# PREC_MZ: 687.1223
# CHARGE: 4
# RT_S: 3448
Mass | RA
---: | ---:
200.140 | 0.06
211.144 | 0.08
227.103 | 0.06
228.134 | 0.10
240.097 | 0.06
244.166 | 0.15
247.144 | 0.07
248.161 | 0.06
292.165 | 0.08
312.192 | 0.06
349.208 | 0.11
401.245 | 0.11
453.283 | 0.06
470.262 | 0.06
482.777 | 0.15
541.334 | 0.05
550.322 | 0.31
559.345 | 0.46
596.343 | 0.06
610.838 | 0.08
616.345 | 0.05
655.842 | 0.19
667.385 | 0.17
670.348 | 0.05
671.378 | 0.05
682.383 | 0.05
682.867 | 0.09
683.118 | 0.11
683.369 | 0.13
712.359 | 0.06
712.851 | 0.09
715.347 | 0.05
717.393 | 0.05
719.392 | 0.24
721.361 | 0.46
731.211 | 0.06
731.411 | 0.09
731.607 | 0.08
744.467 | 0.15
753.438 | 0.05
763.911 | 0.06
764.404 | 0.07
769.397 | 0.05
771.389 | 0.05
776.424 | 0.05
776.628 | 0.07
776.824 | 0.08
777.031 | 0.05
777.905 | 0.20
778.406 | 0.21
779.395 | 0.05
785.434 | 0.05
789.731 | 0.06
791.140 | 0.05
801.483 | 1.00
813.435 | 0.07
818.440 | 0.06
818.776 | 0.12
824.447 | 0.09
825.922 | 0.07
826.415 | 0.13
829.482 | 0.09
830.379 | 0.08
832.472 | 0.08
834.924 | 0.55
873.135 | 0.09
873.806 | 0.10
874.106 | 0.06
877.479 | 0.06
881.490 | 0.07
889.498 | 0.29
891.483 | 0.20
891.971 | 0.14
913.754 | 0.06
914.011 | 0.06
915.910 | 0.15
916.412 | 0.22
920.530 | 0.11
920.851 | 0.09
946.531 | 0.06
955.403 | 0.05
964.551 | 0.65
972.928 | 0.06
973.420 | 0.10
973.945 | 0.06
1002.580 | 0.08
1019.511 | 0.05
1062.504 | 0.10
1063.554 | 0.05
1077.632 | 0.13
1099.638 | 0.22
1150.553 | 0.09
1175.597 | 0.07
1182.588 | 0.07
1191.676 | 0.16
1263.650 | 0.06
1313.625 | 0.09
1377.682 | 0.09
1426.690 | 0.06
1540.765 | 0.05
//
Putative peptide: KYTTLSYRAPEMINLYGGKPITTK (0.99)
Monoisotopic mass: 2744.4571 Da
Matched intensity: 51%
Protein match: BMP-2-inducible protein kinase (BMP2K, Q9NSY1)
Protein's organism: Homo sapiens
Order taken from the database: T3-E11, G18-K19, P20-I21, T23-K24
Fragment matches:
200.140 internal IN-28
211.144 internal PI
227.103 internal PE
228.134 internal IN
248.161 y2
292.165 b2
312.192 internal PIT
349.208 y3
401.245 y8^2
482.777 y9^2
541.334 y5-18
559.345 y5
596.343 y11^2
655.842 b11^2
682.867 precursor-17^4
683.118 precursor-17^4+i
683.369 precursor-17^4+2i
712.359 b12-18^2
712.851 b12-17^2
721.361 b12^2
744.467 y7
769.397 b13-17^2
777.905 b13^2
778.406 b13^2+i
801.483 y8
818.776 y22^3
825.922 b14-18^2
826.415 b14-17^2
834.924 b14^2
873.135 y23^3
946.531 y9-18
964.551 y9
1077.632 y10
1191.676 y11

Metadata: The sample under study is from Homo sapiens. Sample details: strain: U2OS; treatment: hydroxyurea; time: 24 h; extract: His10-SUMO-2 conjugate purification (denaturing). The digest was prepared with trypsin. MS/MS fragmentation: HCD.